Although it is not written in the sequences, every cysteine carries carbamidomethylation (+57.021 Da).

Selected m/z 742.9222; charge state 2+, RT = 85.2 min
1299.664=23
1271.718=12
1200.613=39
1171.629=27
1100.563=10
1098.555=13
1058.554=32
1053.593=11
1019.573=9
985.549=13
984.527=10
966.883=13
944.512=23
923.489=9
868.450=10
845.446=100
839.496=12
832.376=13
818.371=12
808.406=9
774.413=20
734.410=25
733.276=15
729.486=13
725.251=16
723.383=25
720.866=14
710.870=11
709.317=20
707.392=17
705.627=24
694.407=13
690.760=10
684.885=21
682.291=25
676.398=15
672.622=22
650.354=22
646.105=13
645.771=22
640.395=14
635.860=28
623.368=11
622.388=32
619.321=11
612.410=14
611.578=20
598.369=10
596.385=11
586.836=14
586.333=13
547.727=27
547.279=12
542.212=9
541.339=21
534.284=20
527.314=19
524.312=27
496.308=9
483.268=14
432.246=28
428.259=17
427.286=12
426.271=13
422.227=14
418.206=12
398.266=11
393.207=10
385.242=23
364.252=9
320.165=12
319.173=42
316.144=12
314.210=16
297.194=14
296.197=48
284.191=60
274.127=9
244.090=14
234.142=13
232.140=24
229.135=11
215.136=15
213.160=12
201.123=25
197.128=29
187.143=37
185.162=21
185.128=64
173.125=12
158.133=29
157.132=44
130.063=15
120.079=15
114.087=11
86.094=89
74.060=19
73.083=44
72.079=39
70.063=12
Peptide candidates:
* LTVLNVADNLISGR	90%
Chemical formula: C64H113N19O21
Monoisotopic mass: 1483.8358 Da
Error: -4.0 ppm
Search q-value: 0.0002
Protein match: DNA-damage-repair/toleration protein (L484_007962, W9R010)
Measured neutral mass: 1483.830 Da
Residues whose order the peaks leave open: L1-T2, D8-L10, G13-R14
Peaks accounted for: 72.079: imm V, 74.060: imm T, 86.094: imm L/I, 187.143: a2, 197.128: b2-H2O, 215.136: b2, 232.140: y2, 296.197: b3-H2O, 314.210: b3, 319.173: y3, 426.271: internal VLNV, 427.286: b4, 524.312: b5-NH3, 541.339: b5, 586.333: y11 2+, 586.836: y11 2+ 13C, 612.410: a6, 622.388: b6-H2O, 623.368: b6-NH3, 635.860: y12 2+, 640.395: b6, 694.407: b7-NH3, 734.410: precursor-NH3 2+, 774.413: y7, 845.446: y8, 923.489: b9-NH3, 944.512: y9, 1053.593: b10, 1058.554: y10, 1171.629: y11

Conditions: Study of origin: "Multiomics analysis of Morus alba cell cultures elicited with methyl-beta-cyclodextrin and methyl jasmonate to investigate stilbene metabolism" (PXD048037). The material is from Morus alba. Experimental condition: material: suspension culture cells; extract: total protein, phenol extraction, tryptic digest. Protease: trypsin. Instrument = 6550 iFunnel Q-TOF LC/MS; fragmentation = CID.